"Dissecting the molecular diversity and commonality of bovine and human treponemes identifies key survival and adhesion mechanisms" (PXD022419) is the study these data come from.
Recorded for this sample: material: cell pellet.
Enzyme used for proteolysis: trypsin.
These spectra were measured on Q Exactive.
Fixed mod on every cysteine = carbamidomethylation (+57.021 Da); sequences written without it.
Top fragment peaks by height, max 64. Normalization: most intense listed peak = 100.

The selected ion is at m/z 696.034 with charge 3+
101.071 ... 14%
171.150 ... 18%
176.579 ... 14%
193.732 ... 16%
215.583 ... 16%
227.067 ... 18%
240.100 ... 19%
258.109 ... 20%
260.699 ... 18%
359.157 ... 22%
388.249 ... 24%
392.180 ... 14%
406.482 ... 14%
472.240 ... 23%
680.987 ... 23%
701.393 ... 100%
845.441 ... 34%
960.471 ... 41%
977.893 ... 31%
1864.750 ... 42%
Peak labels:
ion	m/z
immonium Q	101.071
GEA-H2O internal	240.100
GEA internal	258.109
b4	359.157
b5	472.240
y6	701.393
y8	845.441
y9	960.471
Rank 1: TGEALVSVLQQDGSPSITQR (good, 90%)
PTMs: none
Chemical formula: C87H148N26O33
Share of listed intensity explained: 52%
Cleavages seen: 5 of 19
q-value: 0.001
Protein: Helicase HerA-like C-terminal domain-containing protein (HMPREF9195_00326, A0AA87NRK9)
Location: 357-376